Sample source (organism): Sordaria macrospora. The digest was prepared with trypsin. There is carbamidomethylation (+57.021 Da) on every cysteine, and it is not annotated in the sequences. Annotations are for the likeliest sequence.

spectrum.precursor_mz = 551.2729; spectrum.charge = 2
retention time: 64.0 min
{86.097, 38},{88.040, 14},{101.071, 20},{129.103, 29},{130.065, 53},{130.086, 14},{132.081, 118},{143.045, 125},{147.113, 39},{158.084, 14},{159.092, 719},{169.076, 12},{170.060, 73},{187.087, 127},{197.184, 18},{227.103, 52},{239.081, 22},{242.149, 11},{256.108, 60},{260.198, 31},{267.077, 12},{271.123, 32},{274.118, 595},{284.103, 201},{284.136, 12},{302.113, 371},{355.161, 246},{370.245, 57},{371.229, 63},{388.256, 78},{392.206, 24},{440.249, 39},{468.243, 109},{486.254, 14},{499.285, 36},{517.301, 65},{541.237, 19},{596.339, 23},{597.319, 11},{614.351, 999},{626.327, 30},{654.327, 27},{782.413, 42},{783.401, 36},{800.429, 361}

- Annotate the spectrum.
  y1 +K at 147.113; y2 +L at 260.198; y3 +Q at 388.256; y4 +E at 517.301; y5 +P at 614.351; y6 +W at 800.429; b2 +DW at 302.113; y1-H2O at 129.103; y1-NH3 at 130.086; y3-H2O at 370.245; y3-NH3 at 371.229; y4-H2O at 499.285; y5-H2O at 596.339; y5-NH3 at 597.319; y6-H2O at 782.413; y6-NH3 at 783.401; y6-NH3++ at 392.206; b2-H2O at 284.103; a1 at 88.040; a2 at 274.118; internal-PE at 227.103; internal-QL at 242.149; internal-PEQ at 355.161; internal-PEQL at 468.243; internal-WPEQ at 541.237; Imm-L/I at 86.097; Imm-Q at 101.071; Imm-W at 159.092

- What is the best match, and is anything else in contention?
  - DWWPEQLK - 99%